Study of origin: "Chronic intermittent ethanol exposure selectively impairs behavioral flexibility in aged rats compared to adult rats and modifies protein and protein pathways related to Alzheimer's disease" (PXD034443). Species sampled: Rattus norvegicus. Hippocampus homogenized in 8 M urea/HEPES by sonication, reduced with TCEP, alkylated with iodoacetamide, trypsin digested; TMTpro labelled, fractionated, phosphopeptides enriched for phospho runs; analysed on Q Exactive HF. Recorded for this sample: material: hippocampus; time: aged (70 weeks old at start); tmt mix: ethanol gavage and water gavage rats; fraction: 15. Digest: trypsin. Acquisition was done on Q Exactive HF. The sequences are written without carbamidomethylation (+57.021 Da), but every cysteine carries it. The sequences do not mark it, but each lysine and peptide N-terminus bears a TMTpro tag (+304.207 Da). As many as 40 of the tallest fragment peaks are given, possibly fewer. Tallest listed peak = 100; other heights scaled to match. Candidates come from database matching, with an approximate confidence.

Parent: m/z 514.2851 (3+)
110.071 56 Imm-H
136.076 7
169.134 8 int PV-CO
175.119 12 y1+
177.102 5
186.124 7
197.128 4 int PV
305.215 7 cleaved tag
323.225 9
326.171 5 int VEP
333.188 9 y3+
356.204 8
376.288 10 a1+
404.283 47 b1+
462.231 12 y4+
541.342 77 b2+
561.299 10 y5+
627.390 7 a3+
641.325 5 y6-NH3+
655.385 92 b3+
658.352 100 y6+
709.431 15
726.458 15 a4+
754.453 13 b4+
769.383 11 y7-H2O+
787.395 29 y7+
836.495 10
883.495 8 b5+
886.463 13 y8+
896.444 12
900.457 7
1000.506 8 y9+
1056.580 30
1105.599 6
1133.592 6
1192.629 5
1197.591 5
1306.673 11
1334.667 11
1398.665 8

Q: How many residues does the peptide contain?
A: The peptide has 11 residues.

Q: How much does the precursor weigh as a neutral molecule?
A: With 1.00728 as the proton mass, (m/z − 1.00728) × 3 = 1539.833 Da.

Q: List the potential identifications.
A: VHNVEPVESAR
Assignment confidence: 99%

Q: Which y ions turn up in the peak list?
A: y1, y3, y4, y5, y6, y7, y8 and y9.